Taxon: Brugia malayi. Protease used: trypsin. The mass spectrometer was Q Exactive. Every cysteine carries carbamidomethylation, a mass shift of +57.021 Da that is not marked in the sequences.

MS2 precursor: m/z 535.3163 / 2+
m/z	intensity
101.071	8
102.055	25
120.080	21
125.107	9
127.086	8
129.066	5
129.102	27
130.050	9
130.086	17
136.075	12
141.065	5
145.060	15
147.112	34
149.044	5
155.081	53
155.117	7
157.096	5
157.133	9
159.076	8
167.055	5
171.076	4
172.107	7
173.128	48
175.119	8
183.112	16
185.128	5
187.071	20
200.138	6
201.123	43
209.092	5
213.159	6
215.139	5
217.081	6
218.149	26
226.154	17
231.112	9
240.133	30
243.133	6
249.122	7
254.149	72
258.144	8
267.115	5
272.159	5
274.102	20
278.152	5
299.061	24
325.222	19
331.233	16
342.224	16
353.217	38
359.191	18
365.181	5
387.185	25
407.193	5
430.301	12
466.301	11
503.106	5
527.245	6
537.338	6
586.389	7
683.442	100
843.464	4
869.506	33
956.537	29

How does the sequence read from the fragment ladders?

The precursor at m/z 535.3163, charge 2+, has a neutral mass of 1068.618 Da.

Take water plus a proton (19.018) as the start and read the y series from the C-terminus:
y1 147.112: +128.094 = K
y2 218.149: +71.037 = A
y3 331.233: +113.084 = L/I
y4 430.301: +99.068 = V
y 586.389: +156.088 = a gap that could be R, or G + V
y 683.442: +97.053 = P
y 869.506: +186.064 = a gap that could be W, or A + D, or E + G
y 956.537: +87.031 = S
Whole peptide (MH+) minus the last y ion: 113.09 = L/I

Reading the b ions from the N-terminus, with a proton (1.007) as the start:
b2 201.123: +200.116 = a gap that could be L/I + S, or T + V
b3 258.144: +57.021 = G
b4 387.185: +129.041 = E

From these steps alone: LSGEP[gap 156.088]VLAK. L is written for L/I.

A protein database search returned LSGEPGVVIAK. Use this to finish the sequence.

The gap of 156.088 is GV, calculated 156.090.
Total: 1068.618 Da calculated, 1068.618 Da from the precursor.

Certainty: confident, 99%
Fragment annotation: 683.442 (y7), 254.149 (internal-PGV), 155.081 (internal-PG), 173.128 (a2), 201.123 (b2), 353.217 (internal-PGVV), 147.112 (y1), 869.506 (y9), 240.133 (b3-H2O), 956.537 (y10), 129.102 (y1-H2O), 218.149 (y2), 387.185 (b4), 102.055 (immonium E), 274.102 (internal-SGE), 187.071 (internal-GE), 359.191 (a4), 130.086 (y1-NH3), 342.224 (y7²⁺), 183.112 (b2-H2O), 331.233 (y3), 145.060 (internal-SG), 430.301 (y4), 466.301 (internal-PGVVI), 157.133 (internal-IA-CO), 159.076 (internal-GE-CO), 258.144 (b3), 127.086 (internal-PG-CO), 586.389 (y6), 200.138 (y2-H2O), 213.159 (internal-VI), 537.338 (internal-PGVVIA), 157.096 (internal-GV), 185.128 (internal-IA)